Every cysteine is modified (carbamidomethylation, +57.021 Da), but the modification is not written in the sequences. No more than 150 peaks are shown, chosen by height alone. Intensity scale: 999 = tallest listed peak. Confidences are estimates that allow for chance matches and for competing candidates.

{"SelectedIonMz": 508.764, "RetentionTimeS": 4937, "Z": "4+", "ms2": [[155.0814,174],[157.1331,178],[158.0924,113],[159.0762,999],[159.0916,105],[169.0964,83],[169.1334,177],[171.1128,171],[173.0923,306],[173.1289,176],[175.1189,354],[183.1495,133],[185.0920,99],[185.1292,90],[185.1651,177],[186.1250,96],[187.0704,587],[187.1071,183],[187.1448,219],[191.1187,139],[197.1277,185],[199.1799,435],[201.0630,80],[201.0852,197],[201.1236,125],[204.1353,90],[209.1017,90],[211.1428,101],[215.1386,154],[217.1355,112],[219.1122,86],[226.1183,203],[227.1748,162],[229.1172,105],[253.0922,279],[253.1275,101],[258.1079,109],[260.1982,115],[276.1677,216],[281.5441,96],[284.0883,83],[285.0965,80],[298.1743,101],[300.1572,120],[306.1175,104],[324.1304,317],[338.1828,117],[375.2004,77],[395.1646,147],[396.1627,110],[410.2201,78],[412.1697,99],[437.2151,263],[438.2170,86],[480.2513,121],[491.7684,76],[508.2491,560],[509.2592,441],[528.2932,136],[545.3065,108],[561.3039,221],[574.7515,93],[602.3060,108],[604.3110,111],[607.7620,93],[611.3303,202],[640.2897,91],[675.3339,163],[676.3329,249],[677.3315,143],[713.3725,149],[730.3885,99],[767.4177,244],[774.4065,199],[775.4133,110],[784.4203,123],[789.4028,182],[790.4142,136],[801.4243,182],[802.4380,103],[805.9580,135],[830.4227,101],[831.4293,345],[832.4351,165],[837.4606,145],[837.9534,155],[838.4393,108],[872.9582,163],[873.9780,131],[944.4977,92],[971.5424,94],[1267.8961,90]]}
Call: TGEAFERPVTLGVM(ox)HMLK 0.85; alternatively TGEAFERPVTLGVMHM(ox)LK 0.15
Modifications: oxidation on M14; Elemental formula: C89H146N24O26S2; Intensity explained: 17%; Backbone bonds with an ion: 9 of 17; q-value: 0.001; Protein: DNA-directed RNA polymerase subunit beta (rpoB, Q1LI20); Protein positions: 1243-1260; Neutral mass: 2031.027 Da; Order not fixed by the main ion series: T1-G2, F5-T10, H15-M16, L17-K18
Peaks accounted for for the leading candidate: b2 at 159.0762; y2 at 260.1982; y4 at 528.2932; y5 at 675.3339; y6 at 774.4065; y6 M+1 at 775.4133; y7 at 831.4293; y7 M+1 at 832.4351; y14^2 at 837.4606; y15^2 at 872.9582; y8 at 944.4977

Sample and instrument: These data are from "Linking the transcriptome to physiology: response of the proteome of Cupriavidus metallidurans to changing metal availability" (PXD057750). Source organism: Cupriavidus metallidurans CH34. Sample conditions: medium: Tris-buffered mineral salt medium with sodium gluconate. The digestion used trypsin. Data were collected with HCD fragmentation on Orbitrap Exploris 480.